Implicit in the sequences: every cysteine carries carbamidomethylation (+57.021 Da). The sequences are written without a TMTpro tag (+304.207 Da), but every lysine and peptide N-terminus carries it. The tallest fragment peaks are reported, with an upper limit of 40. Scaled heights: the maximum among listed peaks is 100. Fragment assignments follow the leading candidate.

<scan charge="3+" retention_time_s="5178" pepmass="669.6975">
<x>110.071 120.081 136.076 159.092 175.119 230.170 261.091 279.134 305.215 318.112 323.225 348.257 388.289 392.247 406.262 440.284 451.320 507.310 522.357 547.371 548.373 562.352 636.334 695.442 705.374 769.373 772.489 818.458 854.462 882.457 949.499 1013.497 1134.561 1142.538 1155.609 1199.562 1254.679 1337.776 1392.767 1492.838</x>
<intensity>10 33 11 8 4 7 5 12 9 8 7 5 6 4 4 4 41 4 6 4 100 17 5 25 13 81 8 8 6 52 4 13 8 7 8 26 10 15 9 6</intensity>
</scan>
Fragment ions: 451.320 y1 +K | 548.373 y2 +P | 695.442 y3 +F | 406.262 b1 +T | 507.310 b2 +T | 769.373 b4 +M(ox)D | 882.457 b5 +L | 1013.497 b6 +M | 1142.538 b7 +E | 1199.562 b8 +G | 636.334 b3-H2O | 705.374 b4-CH4SO | 818.458 b5-CH4SO | 949.499 b6-CH4SO | 854.462 a5 | 261.091 internal ME | 318.112 internal MEG | 120.081 F immonium | 305.215 intact tag
Top hit: TTM(ox)DLMEGIFPK (0.99)
Elemental formula: C77[13C]14H149N15[15N]4O26S2; Explained intensity: 72%; Source protein: Protein Shroom2 (Shroom2, Q7TP36); Observed mass: 2006.071 Da

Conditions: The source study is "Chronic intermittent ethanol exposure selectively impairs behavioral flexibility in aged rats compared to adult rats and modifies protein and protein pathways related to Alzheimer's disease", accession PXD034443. Sample origin: Rattus norvegicus. Conditions of this sample: material: hippocampus; time: aged (70 weeks old at start); tmt mix: ethanol gavage and water gavage rats; fraction: 7. Protease used: trypsin. Instrument for these spectra: Q Exactive HF.